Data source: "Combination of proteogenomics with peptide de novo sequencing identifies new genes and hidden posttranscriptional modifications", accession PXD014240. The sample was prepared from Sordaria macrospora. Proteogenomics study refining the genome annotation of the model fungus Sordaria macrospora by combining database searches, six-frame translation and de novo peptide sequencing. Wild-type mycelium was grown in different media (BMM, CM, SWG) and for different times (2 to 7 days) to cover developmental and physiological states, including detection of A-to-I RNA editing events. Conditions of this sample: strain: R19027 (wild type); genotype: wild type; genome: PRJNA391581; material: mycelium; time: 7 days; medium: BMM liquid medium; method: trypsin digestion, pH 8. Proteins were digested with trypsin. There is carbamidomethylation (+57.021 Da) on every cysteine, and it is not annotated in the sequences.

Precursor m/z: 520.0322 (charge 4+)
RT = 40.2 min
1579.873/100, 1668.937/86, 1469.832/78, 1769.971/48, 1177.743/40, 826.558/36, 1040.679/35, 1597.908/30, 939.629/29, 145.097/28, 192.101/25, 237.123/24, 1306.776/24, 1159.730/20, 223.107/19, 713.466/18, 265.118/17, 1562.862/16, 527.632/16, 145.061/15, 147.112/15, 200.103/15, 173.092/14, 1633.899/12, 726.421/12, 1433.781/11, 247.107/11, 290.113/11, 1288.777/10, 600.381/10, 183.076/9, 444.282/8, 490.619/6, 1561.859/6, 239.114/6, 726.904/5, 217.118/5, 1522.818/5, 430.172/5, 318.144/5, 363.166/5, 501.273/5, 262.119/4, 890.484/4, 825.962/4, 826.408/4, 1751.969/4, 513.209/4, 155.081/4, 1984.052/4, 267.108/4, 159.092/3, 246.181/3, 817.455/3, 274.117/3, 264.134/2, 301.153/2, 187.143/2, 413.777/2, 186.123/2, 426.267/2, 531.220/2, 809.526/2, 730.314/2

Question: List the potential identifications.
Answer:
1. GSYTAQYEHTILLRPTVK, probability 99%

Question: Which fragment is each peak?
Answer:
- 145.061: b2
- 145.097: int(TA-CO)
- 147.112: y1
- 155.081: int(TA-H2O)
- 173.092: int(TA)
- 200.103: int(AQ)
- 237.123: int(YT-CO)
- 239.114: int(HT)
- 246.181: y2
- 247.107: int(YT-H2O)
- 265.118: int(YT)
- 267.108: int(EH)
- 290.113: b3-H2O
- 301.153: int(TAQ)
- 363.166: int(AQY)
- 413.777: y7++
- 426.267: y4-H2O
- 430.172: int(YEH)
- 444.282: y4
- 490.619: y12+++
- 531.220: int(YEHT)
- 600.381: y5
- 713.466: y6
- 726.421: y12-H2O++
- 726.904: y12-NH3++
- 809.526: y7-NH3
- 825.962: y14-H2O++
- 826.558: y7
- 939.629: y8
- 1040.679: y9
- 1159.730: y10-H2O
- 1177.743: y10
- 1288.777: y11-H2O
- 1306.776: y11
- 1469.832: y12
- 1579.873: y13-H2O
- 1597.908: y13
- 1668.937: y14
- 1751.969: y15-H2O
- 1769.971: y15

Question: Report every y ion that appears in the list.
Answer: y1, y2, y4, y5, y6, y7, y8, y9, y10, y11, y12, y13, y14 and y15.

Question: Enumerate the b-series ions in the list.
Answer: b2.

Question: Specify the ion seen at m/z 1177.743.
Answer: What appears at m/z 1177.743 is y10, namely the last 10 residues (HTILLRPTVK), charge 1+.

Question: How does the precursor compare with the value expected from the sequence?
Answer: Compared with the calculated m/z (520.0324), the error amounts to -0.3 ppm.